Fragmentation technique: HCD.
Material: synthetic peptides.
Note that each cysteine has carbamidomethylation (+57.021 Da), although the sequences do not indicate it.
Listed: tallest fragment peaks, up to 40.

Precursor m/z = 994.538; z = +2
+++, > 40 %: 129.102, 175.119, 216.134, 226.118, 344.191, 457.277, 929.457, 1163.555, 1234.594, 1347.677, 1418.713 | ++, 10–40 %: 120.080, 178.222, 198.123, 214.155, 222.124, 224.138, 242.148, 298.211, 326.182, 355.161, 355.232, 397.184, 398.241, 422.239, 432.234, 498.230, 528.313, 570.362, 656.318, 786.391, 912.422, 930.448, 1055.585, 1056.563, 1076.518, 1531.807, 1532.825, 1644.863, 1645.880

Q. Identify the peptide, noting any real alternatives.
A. SKQLIALASFPGAGNTWAR
Certainty: 99%

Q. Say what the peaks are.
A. 120.080 F immonium; 175.119 y1; 198.123 b2-H2O; 214.155 internal-QL-CO; 216.134 b2; 226.118 internal-PGA; 242.148 internal-QL; 298.211 internal-LIA; 326.182 b3-H2O; 344.191 b3; 355.232 internal-QLI; 397.184 internal-PGAGN; 432.234 y3; 457.277 b4; 498.230 internal-PGAGNT; 570.362 b5; 912.422 y9-NH3; 929.457 y9; 1076.518 y10; 1163.555 y11; 1234.594 y12; 1347.677 y13; 1418.713 y14; 1531.807 y15; 1644.863 y16; 1645.880 y16 isotope

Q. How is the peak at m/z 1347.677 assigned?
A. m/z 1347.677, ion y13, the last 13 residues (LASFPGAGNTWAR), charge 1+.

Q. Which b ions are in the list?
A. b2, b3, b4 and b5.

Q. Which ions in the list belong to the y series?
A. y1, y3, y9, y10, y11, y12, y13, y14, y15 and y16.